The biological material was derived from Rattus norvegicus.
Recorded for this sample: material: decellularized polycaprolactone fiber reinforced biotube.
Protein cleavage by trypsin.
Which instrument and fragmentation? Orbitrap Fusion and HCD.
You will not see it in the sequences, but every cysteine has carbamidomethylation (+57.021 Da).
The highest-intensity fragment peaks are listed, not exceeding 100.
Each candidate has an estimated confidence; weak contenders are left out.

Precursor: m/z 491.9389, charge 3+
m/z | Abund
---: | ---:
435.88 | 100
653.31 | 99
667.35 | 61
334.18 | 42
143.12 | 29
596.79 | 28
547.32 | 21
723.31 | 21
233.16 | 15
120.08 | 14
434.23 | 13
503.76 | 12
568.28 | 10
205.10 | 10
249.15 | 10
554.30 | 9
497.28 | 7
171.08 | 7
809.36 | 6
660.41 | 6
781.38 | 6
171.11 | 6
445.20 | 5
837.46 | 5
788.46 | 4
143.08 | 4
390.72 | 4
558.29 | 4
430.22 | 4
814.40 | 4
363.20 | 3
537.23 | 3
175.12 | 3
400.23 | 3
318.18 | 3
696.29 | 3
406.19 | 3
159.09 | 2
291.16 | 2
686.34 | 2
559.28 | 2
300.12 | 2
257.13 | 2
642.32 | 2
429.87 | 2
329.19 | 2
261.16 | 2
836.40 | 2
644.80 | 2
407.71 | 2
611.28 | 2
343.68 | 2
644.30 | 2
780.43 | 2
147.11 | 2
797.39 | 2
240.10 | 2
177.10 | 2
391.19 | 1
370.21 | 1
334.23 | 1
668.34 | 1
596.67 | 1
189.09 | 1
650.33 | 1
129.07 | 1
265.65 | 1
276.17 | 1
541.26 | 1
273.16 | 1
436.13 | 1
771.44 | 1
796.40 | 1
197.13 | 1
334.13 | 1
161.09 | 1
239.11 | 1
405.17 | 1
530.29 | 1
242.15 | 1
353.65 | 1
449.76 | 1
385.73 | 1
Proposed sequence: TSQQIQQILASTR (0.90)
Explained intensity: 14%; Measured neutral mass: 1472.795 Da; Residues whose order the peaks leave open: T1-S2
Peak identities: 547.32 is y(5), 434.23 is y(4), 171.08 is b(2)-H2O, 660.41 is y(6), 445.20 is b(4), 788.46 is y(7), 558.29 is b(5), 814.40 is b(7), 363.20 is y(3), 175.12 is y(1), 686.34 is b(6), 300.12 is b(3)-NH3, 797.39 is b(7)-NH3, 668.34 is b(6)-H2O, 189.09 is b(2), 265.65 is y(5)-NH3²⁺, 276.17 is y(2), 541.26 is b(5)-NH3, 771.44 is y(7)-NH3, 796.40 is b(7)-H2O, 161.09 is a(2), 530.29 is y(5)-NH3, 449.76 is y(8)-H2O²⁺, 385.73 is y(7)-H2O²⁺